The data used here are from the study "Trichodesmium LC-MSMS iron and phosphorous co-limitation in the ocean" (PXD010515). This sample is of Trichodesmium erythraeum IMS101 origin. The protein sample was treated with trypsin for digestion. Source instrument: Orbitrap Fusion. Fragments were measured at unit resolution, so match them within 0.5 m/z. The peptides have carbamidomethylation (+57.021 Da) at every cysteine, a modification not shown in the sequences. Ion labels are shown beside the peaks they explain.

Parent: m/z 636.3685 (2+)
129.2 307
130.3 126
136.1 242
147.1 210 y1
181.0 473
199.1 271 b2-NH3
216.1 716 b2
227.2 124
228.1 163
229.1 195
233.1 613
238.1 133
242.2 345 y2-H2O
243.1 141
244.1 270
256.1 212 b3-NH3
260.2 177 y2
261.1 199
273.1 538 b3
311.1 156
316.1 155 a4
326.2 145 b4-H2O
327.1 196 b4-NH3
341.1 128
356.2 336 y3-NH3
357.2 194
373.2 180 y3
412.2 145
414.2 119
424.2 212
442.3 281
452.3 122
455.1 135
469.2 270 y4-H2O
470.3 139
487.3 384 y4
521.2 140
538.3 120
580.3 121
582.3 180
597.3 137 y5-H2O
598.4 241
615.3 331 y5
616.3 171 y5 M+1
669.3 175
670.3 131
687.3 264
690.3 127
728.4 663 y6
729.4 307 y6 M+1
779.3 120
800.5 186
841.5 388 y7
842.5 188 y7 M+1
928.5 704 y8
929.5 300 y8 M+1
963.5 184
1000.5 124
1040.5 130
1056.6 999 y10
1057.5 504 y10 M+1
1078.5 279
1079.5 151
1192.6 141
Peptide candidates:
#1 SQGASLLQNLLK, probability 99%
Matched intensity: 54%
Cleavages seen: 10 of 11
Protein's organism: Trichodesmium erythraeum
Measured neutral mass: 1270.722 Da